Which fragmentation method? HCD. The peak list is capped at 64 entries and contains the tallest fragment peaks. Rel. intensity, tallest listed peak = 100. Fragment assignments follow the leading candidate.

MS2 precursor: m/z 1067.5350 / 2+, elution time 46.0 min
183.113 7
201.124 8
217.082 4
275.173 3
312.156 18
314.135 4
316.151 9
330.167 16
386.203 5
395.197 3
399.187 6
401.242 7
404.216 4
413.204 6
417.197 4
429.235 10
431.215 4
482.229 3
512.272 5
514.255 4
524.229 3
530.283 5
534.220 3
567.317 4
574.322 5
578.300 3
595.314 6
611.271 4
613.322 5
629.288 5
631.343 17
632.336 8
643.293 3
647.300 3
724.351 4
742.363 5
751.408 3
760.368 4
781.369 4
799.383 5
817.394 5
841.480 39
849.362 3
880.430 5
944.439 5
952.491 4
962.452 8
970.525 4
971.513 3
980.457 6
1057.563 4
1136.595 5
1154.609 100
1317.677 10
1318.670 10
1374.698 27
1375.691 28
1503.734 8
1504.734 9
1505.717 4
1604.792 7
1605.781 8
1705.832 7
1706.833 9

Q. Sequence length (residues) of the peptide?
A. Residue count: 20.

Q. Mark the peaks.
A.
* 275.17 = y2 +QK
* 404.22 = y3 +E
* 574.32 = y5 +GL
* 631.34 = y6 +G
* 841.48 = y8 +PL
* 970.53 = y9 +E
* 1057.56 = y10 +S
* 1154.61 = y11 +P
* 1317.68 = y12 +Y
* 1374.70 = y13 +G
* 1604.79 = y15 +TE
* 1705.83 = y16 +T
* 201.12 = b2 +LS
* 330.17 = b3 +E
* 429.24 = b4 +V
* 530.28 = b5 +T
* 760.37 = b7 +TE
* 817.39 = b8 +G
* 980.46 = b9 +Y
* 1503.73 = b14
* 386.20 = y3-H2O
* 1136.60 = y11-H2O
* 183.11 = b2-H2O
* 312.16 = b3-H2O
* 512.27 = b5-H2O
* 613.32 = b6-H2O
* 742.36 = b7-H2O
* 799.38 = b8-H2O
* 962.45 = b9-H2O
* 401.24 = a4
* 217.08 = internal SE
* 314.14 = internal PSE
* 316.15 = internal SEV
* 417.20 = internal SEVT
* 431.22 = internal EVTT
* 567.32 = internal PLGGLE
* 1318.67 = y12 iso1
* 1375.69 = y13 iso1
* 1504.73 = b14 iso1
* 1706.83 = y16 iso1

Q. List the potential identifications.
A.
#1 LSEVTTEGYPSEPLGGLEQK | very high

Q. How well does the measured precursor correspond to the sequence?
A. The calculated value is m/z 1067.5311, and the resulting error is +3.6 ppm.

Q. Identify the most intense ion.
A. The peak at m/z 1154.609 belongs to y11, i.e. the last 11 residues (PSEPLGGLEQK), charge 1+.

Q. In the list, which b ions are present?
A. b2, b3, b4, b5, b7, b8, b9 and b14.

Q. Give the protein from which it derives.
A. Protein FAM234B (FAM234B, A2RU67), residues 74 to 93.